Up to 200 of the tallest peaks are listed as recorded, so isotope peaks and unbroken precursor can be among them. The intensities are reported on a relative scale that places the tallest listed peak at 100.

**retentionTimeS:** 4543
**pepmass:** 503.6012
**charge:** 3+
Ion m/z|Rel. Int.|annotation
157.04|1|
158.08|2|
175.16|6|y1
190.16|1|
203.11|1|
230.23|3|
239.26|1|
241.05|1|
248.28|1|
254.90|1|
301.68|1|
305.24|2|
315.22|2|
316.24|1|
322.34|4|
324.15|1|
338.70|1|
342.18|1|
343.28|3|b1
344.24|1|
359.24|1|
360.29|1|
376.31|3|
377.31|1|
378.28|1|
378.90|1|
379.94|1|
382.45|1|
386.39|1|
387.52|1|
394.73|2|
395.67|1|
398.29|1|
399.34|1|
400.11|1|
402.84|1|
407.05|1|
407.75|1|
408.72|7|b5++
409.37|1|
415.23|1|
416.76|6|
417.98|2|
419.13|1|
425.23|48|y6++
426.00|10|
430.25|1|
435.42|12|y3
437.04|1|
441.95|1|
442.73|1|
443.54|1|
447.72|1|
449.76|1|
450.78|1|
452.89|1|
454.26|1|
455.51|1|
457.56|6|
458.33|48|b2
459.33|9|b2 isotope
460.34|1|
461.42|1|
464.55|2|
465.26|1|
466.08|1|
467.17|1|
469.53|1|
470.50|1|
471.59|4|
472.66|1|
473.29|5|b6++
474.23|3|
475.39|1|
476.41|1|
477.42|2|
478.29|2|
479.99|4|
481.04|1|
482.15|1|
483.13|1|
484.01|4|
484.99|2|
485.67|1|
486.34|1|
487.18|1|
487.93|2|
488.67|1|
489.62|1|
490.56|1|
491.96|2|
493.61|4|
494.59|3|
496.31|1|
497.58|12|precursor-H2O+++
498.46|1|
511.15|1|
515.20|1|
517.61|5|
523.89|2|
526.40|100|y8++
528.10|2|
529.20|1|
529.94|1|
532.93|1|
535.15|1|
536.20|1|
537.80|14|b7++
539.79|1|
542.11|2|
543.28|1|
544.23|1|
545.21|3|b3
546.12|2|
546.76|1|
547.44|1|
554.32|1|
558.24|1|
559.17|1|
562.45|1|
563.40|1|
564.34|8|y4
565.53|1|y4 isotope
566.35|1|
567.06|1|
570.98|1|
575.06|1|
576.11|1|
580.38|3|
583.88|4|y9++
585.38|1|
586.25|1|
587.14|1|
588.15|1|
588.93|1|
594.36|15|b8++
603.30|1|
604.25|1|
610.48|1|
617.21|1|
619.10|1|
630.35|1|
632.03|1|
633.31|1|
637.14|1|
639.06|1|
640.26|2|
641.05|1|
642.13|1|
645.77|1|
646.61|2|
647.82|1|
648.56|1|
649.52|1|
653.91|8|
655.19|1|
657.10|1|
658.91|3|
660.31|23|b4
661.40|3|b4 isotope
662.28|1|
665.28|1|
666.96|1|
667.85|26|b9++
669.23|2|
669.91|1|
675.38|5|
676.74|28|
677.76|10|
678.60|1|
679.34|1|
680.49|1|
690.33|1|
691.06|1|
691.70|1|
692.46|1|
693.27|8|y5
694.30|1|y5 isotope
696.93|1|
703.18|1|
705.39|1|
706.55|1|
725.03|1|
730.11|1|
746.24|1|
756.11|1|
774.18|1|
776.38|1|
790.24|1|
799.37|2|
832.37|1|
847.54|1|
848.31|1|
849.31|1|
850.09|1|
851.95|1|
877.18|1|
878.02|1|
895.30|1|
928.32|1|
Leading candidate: [TMT6plex]-IDSDREELFR (99%)
PTMs: a TMT 6/10/11-plex tag on the N-terminus
Theoretical neutral mass: 1507.7834 Da
Backbone bonds with an ion: 9 of 9
Protein: Xaa-Pro dipeptidase (PAPYR_15, A0ABQ8V168)
Position in protein: 63-72
Taxon: Paratrimastix pyriformis
Neutral mass: 1507.782 Da
Stretches of unproven order: none

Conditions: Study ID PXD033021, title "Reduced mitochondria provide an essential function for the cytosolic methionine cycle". Species sampled: Paratrimastix pyriformis. Conditions of this sample: material: cells; tmt channels: differential centrifugation subcellular fractions (LOPIT). Cleavage enzyme: trypsin. Instrument: Orbitrap Fusion, CID. Fragment m/z values are accurate only to about 0.5.